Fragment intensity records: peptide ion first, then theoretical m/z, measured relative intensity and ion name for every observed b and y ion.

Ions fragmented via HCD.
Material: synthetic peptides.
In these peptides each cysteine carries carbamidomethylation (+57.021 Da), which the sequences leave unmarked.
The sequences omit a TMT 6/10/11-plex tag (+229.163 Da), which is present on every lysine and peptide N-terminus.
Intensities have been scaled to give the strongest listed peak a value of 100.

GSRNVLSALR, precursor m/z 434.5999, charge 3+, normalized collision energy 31
175.119 [100%] <y1>
265.666 [28%] <b3^2+>
287.192 [3%] <b1>
288.203 [7%] <y2>
322.688 [17%] <b4^2+>
359.240 [7%] <y3>
372.222 [7%] <b5^2+>
428.764 [10%] <b6^2+>
446.272 [55%] <y4>
472.280 [24%] <b7^2+>
507.798 [72%] <b8^2+>
508.304 [45%] <y9^2+>
559.356 [48%] <y5>
564.340 [48%] <b9^2+>
658.425 [14%] <y6>
772.468 [17%] <y7>
1014.589 [7%] <b8>
1015.601 [3%] <y9>

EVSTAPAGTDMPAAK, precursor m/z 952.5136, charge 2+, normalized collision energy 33
359.213 [59%] <b1>
376.276 [34%] <y1>
447.313 [26%] <y2>
458.281 [35%] <b2>
545.313 [33%] <b3>
594.318 [7%] <y10^2+>
615.403 [85%] <y4>
646.361 [48%] <b4>
717.398 [100%] <b5>
746.443 [64%] <y5>
861.470 [6%] <y6>
1019.539 [20%] <y8>
1158.584 [35%] <b10>
1187.629 [87%] <y10>
1258.666 [16%] <y11>
1289.625 [16%] <b11>
1446.746 [9%] <y13>

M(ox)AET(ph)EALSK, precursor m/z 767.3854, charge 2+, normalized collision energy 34
376.276 [76%] <y1>
377.206 [54%] <b1>
448.243 [17%] <b2>
463.308 [100%] <y2>
576.392 [59%] <y3>
577.285 [32%] <b3>
579.286 [4%] <y8^2+>
647.429 [73%] <y4>
776.472 [88%] <y5>
1071.463 [3%] <b7>
1157.565 [7%] <y8>

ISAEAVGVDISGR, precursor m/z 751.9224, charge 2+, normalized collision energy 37
175.119 [20%] <y1>
232.140 [6%] <y2>
319.172 [10%] <y3>
343.254 [35%] <b1>
430.286 [20%] <b2>
432.257 [100%] <y4>
501.323 [12%] <b3>
547.283 [8%] <y5>
630.366 [35%] <b4>
646.352 [3%] <y6>
701.403 [43%] <b5>
703.373 [13%] <y7>
800.472 [21%] <b6>
802.442 [9%] <y8>
857.493 [22%] <b7>
873.479 [22%] <y9>
956.561 [6%] <b8>
1002.521 [8%] <y10>
1071.588 [29%] <b9>
1073.559 [10%] <y11>
1160.591 [38%] <y12>
1184.672 [2%] <b10>